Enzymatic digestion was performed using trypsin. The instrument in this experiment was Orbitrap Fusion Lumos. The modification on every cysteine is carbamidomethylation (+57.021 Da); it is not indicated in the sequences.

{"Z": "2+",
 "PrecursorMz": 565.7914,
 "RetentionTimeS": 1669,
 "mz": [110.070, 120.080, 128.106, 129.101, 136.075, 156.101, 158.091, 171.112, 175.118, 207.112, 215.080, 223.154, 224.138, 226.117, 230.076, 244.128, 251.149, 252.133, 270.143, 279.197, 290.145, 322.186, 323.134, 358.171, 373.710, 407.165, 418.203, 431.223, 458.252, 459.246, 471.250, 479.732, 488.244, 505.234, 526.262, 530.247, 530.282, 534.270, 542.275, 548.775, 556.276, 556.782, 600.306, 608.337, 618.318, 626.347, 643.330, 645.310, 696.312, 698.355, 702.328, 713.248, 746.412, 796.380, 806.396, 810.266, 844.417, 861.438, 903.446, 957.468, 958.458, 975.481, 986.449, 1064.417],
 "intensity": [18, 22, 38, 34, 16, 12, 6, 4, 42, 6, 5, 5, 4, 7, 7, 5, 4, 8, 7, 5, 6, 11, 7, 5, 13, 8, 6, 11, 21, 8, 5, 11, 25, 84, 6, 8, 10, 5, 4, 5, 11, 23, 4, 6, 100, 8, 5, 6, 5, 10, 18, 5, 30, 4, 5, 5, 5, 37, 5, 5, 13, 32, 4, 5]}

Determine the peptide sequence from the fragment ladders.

The precursor has m/z 565.7914 and charge 2+, which gives a neutral mass of 1129.568 Da.

y ions, from the C-terminus, starting at water plus a proton (19.018):
y1 175.118: +156.100 = R
y2 290.145: +115.027 = D
y3 418.203: +128.058 = Q
y4 505.234: +87.031 = S
y5 618.318: +113.084 = L/I
y6 746.412: +128.094 = K
y7 861.438: +115.026 = D
y8 975.481: +114.043 = N
Last y -> MH+ (whole peptide): 155.09 = L/I with the terminal +42.01

The b ions, taken from the N-terminus, build up from a proton (1.007):
b1 156.101: +155.094 = L/I with the terminal +42.01
b2 270.143: +114.042 = N
b? 626.347: +356.204 = residues left unassigned

Matched to (ac)-INDKLSQDR, 1129.573 Da calc. The ladders do not distinguish L from I.

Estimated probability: 0.85
Annotated peaks:
| m/z | ion |
|---|---|
| 618.318 | y5 |
| 505.234 | y4 |
| 175.118 | y1 |
| 128.106 | a1 |
| 861.438 | y7 |
| 975.481 | y8 |
| 746.412 | y6 |
| 488.244 | y8++ |
| 556.782 | precursor-H2O++ |
| 373.710 | y6++ |
| 958.458 | y8-NH3 |
| 156.101 | b1 |
| 479.732 | y8-NH3++ |
| 431.223 | y7++ |
| 626.347 | b5 |
| 252.133 | b2-H2O |
| 270.143 | b2 |
| 230.076 | int. ND |
| 418.203 | y3 |
| 158.091 | y1-NH3 |
| 608.337 | b5-H2O |
| 290.145 | y2 |
| 244.128 | int. DK |
| 471.250 | int. NDKL |
| 844.417 | y7-NH3 |
| 358.171 | int. NDK |
| 957.468 | y8-H2O |
| 600.306 | y5-H2O |